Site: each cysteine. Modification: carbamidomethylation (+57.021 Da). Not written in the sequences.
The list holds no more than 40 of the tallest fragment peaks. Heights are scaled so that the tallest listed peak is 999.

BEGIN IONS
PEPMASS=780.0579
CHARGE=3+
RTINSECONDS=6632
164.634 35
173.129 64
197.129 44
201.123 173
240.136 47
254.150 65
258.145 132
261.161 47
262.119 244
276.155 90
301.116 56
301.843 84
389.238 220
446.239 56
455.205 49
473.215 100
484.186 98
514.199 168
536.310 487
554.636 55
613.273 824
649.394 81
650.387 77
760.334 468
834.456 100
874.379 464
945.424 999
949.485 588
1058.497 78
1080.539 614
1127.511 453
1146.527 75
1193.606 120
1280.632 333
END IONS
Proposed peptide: HNFDVFNALSLMDNALFLEK (confident)
Formula: C107H160N26O31S; Error: +2.4 ppm; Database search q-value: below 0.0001; Protein match: Glycylpeptide N-tetradecanoyltransferase (SMACR_07452, A0A8S8ZCQ8); Location: 507-526; Protein's organism: Sordaria macrospora; Order not fixed by the main ion series: H1-D4, N14-A15, E19-K20
Explained peaks: 173.13 int(LS-CO); 201.12 int(LS); 258.15 y2-H2O; 261.16 int(LF); 262.12 int(NF); 276.16 y2; 389.24 y3; 446.24 int(FNAL); 473.22 b8(2+); 514.20 b4; 536.31 y4; 613.27 b5; 649.39 y5; 760.33 b6; 834.46 y7; 874.38 b7; 945.42 b8; 949.49 y8; 1058.50 b9; 1080.54 y9; 1127.51 b10-H2O; 1193.61 y10; 1280.63 y11

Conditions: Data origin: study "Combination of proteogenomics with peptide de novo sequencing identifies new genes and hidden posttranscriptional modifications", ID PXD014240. The sample was obtained from Sordaria macrospora. Recorded for this sample: strain: R19027 (wild type); genotype: wild type; genome: PRJNA391581; material: mycelium; time: 7 days; medium: BMM liquid medium; method: trypsin digestion, pH 8. Digestion enzyme: trypsin.